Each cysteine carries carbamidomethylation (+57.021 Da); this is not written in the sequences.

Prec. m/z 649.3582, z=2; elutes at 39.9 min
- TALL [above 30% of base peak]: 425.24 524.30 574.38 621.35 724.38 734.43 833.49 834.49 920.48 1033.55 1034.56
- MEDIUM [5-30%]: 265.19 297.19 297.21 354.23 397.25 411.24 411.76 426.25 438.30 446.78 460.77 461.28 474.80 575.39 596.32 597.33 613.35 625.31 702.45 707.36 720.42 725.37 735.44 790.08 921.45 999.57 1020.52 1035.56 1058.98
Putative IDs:
1. AEVPQAQPVLVF | 90%
Mods: none
Chemical formula: C61H96N14O17
Precursor error: -4.6 ppm
Share of listed intensity explained: 35%
Backbone bonds with an ion: 5 of 11
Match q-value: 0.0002
Residues whose order the peaks leave open: A1-P4, Q5-A6, P8-V9, V11-F12
What each peak is:
265.19: y2
397.25: b4
574.38: y5
575.39: y5 iso1
596.32: b6
702.45: y6
707.36: b7-NH3
724.38: b7
725.37: b7 iso1
920.48: b9
921.45: b9 iso1
1033.55: b10

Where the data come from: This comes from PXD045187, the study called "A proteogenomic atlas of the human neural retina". Origin (species): Homo sapiens. Sample conditions: material: neural retina; clinical group: healthy (no visual impairment). The protease here was chymotrypsin. Measured on timsTOF Pro 2. Low-resolution MS/MS; allow 0.5 m/z on fragment masses.